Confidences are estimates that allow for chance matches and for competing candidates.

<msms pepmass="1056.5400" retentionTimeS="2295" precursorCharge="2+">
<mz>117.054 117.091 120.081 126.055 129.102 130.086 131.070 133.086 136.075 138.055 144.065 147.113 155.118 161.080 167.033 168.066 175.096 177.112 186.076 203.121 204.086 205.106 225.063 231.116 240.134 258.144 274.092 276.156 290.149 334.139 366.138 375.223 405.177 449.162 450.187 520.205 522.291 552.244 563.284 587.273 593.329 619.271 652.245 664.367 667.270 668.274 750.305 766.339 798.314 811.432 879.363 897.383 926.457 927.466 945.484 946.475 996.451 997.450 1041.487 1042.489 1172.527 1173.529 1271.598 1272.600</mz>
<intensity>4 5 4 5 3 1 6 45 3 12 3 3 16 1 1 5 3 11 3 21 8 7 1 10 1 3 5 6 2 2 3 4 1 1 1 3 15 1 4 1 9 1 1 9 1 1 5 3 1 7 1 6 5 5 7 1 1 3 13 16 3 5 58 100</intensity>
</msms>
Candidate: (+42.01)-TKEQLKAVMDDFAAFVEK
Reliability: secure
Other possibilities: none close
Mods: acetylation on the N-terminus | Calculated mass: 2111.0609 Da | Matched intensity: 34% | Observed mass: 2111.065 Da
Matched peaks: 147.113 is y1; 276.156 is y2; 375.223 is y3; 522.291 is y4; 593.329 is y5; 664.367 is y6; 811.432 is y7; 926.457 is y8; 1041.487 is y9; 1172.527 is y10; 1271.598 is y11; 144.065 is b1; 129.102 is y1-H2O; 130.086 is y1-NH3; 258.144 is y2-H2O; 290.149 is int. FAA; 334.139 is int. DFA; 405.177 is int. DFAA; 120.081 is F immonium; 927.466 is y8 13C; 1042.489 is y9 13C

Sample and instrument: The sample is from Homo sapiens. Sample details: material: urine; clinical group: healthy; extract: protein fraction (ultrafiltration retentate, digested); fraction: fraction 3-5; method: LC-MS/MS, Q Exactive. Fragmentation = HCD.